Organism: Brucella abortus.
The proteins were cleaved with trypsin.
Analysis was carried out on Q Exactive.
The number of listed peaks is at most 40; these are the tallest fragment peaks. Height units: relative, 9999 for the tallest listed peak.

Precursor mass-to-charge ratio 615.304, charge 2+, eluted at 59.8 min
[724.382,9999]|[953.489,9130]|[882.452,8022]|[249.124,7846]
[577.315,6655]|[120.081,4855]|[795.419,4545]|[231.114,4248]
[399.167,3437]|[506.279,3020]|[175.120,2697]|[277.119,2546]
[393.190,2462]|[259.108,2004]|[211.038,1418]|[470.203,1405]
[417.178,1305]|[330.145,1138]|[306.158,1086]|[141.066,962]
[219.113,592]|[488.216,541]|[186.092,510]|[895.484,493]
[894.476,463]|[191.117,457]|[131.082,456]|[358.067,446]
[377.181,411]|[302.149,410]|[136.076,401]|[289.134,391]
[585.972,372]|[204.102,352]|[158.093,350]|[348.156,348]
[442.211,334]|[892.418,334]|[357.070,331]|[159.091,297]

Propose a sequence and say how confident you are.
EFASAFALSMR, very high, 99%

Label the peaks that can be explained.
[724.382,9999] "y6"|[953.489,9130] "y9"|[882.452,8022] "y8"|[249.124,7846] "a2"
[577.315,6655] "y5"|[120.081,4855] "imm F"|[795.419,4545] "y7"|[231.114,4248] "?"
[399.167,3437] "?"|[506.279,3020] "y4"|[175.120,2697] "y1"|[277.119,2546] "b2"
[393.190,2462] "y3"|[259.108,2004] "b2-H2O"|[211.038,1418] "?"|[470.203,1405] "?"
[417.178,1305] "b4-H2O"|[330.145,1138] "b3-H2O"|[306.158,1086] "y2"|[141.066,962] "?"
[219.113,592] "internal-FA"|[488.216,541] "b5-H2O"|[186.092,510] "?"|[895.484,493] "?"
[894.476,463] "?"|[191.117,457] "internal-FA-CO"|[131.082,456] "?"|[358.067,446] "?"
[377.181,411] "internal-FASA"|[302.149,410] "?"|[136.076,401] "?"|[289.134,391] "y2-NH3"
[585.972,372] "?"|[204.102,352] "?"|[158.093,350] "y1-NH3"|[348.156,348] "b3"
[442.211,334] "?"|[892.418,334] "?"|[357.070,331] "?"|[159.091,297] "?"

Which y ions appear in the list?
y1, y2, y3, y4, y5, y6, y7, y8 and y9.

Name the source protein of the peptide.
NADH-quinone oxidoreductase subunit I (nuoI, Q57DU3), residues 15 to 25.

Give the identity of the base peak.
The annotation at m/z 724.382 is y6, which stands for the last 6 residues (FALSMR), charge 1+.